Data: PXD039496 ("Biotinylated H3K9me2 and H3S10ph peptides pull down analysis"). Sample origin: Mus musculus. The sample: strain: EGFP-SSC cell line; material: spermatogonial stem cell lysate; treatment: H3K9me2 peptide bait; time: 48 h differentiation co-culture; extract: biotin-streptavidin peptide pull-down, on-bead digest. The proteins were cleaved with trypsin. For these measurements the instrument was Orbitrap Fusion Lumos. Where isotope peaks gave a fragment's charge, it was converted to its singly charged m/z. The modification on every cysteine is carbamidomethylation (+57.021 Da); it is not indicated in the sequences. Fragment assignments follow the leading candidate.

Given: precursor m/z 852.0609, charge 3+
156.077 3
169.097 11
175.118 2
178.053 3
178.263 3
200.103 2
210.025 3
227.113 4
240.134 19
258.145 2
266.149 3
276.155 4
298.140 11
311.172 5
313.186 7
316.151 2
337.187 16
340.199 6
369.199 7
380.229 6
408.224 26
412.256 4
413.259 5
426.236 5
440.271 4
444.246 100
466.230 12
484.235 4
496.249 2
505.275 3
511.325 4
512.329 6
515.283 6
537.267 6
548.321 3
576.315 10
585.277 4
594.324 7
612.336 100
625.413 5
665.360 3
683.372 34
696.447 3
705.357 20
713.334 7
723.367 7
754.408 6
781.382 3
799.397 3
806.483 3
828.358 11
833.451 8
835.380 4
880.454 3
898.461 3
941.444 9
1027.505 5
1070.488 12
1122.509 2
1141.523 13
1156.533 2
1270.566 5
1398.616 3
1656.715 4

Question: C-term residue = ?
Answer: Residue: arginine (R).

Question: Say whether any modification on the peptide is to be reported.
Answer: No, there is none to report.

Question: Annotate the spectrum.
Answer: y1 +R = 175.118, y3 +GH = 369.199, y5 +TD = 585.277, y6 +Q = 713.334, y7 +D = 828.358, y8 +L = 941.444, y9 +E = 1070.488, y10 +A = 1141.523, y11 +E = 1270.566, y12 +Q = 1398.616, y14 +EE = 1656.715, y20^2 = 1122.509, b2 +PA = 169.097, b3 +A = 240.134, b4 +A = 311.172, b6 +GQ = 496.249, b9 +TTT = 799.397, b10 +V = 898.461, b11 +E = 1027.505, b12 +E = 1156.533, b9-18 = 781.382, b10-18 = 880.454, int AAG = 200.103

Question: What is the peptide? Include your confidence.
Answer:
1. PAAAGQTTTVEEQEAELDQTDGHR (99%)

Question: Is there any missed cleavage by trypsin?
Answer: No missed sites.